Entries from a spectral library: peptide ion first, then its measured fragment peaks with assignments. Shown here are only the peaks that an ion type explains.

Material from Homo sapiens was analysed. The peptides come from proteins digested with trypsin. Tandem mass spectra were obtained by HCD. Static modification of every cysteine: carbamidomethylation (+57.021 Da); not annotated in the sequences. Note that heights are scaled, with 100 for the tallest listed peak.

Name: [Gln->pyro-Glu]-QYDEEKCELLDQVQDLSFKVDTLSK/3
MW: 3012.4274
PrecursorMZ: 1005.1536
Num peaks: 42
129.102 95 y1-H2O
130.086 25 y1-NH3
136.075 100 Y immonium
147.112 32 y1
216.134 19 y2-H2O
228.134 19 internal-QV
229.118 29 internal-LD
234.144 78 y2
244.092 54 internal-DQ
245.076 36 internal-DE
247.108 18 a2
258.145 16 internal-EK
343.161 20 internal-DQV
357.176 31 internal-LDQ
390.128 56 b3
403.163 18 internal-CEL
448.275 37 y4
519.170 21 b4
531.260 20 internal-KCEL
533.194 17 b8++
563.302 44 y5
569.327 21 y10++
589.735 15 b9++
662.370 42 y6
682.357 16 y12-NH3++
690.870 16 y12++
790.466 42 y7
861.947 16 y15++
936.338 21 b7
937.531 31 y8
1024.560 69 y9
1065.379 71 b8
1137.651 31 y10
1150.462 22 a9
1178.462 70 b9
1234.659 17 y11-H2O
1252.675 67 y11
1291.544 31 b10
1363.711 34 y12-NH3
1380.734 69 y12
1406.571 51 b11
1534.627 31 b12
Confidence in the match: very strong

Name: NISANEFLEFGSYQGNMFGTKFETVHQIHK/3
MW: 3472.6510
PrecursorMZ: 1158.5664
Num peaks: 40
110.072 11 H immonium
200.141 100 a2
228.136 54 b2
266.162 5 y2-H2O
284.173 15 y2
297.157 16 b3-H2O
315.169 7 b3
368.194 12 b4-H2O
391.164 11 internal-NEF
402.165 7 internal-SANE
483.223 6 b5-NH3
525.318 6 y4
612.265 20 b6-NH3
629.292 17 b6
662.375 17 y5
712.886 10 y12++
759.335 6 b7-NH3
862.497 12 y7
937.479 23 y16++
993.001 6 y17-NH3++
1083.034 15 y18++
1126.556 19 y19++
1138.609 12 y9
1146.055 6 y20-H2O++
1147.568 5 b10-H2O
1155.071 81 y20++
1220.074 12 y21-NH3++
1228.605 53 y21++
1284.127 24 y22-H2O++
1284.613 23 y22-NH3++
1293.126 57 y22++
1341.151 7 y23-NH3++
1349.664 44 y23++
1423.196 38 y24++
1487.716 17 y25++
1544.763 16 y26++
1571.771 5 y27-NH3++
1580.252 11 y27++
1615.263 12 y28-NH3++
1623.778 43 y28++
Confidence in the match: very strong

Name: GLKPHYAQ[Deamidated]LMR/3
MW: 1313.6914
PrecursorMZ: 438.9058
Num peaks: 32
110.072 32 H immonium
136.076 100 Y immonium
143.119 80 a2
158.093 9 y1-NH3
171.113 9 b2
175.120 44 y1
201.088 3 internal-AQ[Deamidated]
226.156 12 internal-KP
235.121 76 internal-PH
242.187 8 internal-LK
267.164 6 b5++
273.137 13 internal-HY-CO
289.135 10 y2-NH3
301.131 14 internal-HY
306.160 12 y2
363.216 16 internal-KPH
364.152 6 internal-YAQ[Deamidated]
398.184 3 internal-PHY
402.218 9 y3-NH3
419.246 44 y3
460.228 24 y7++
508.755 11 y8++
515.312 12 b5-H2O
526.278 5 internal-KPHY
530.280 15 y4-H2O
533.322 51 b5
548.289 53 y4
572.803 6 y9++
619.327 90 y5
782.391 92 y6
919.448 20 y7
1016.506 10 y8
Confidence in the match: very strong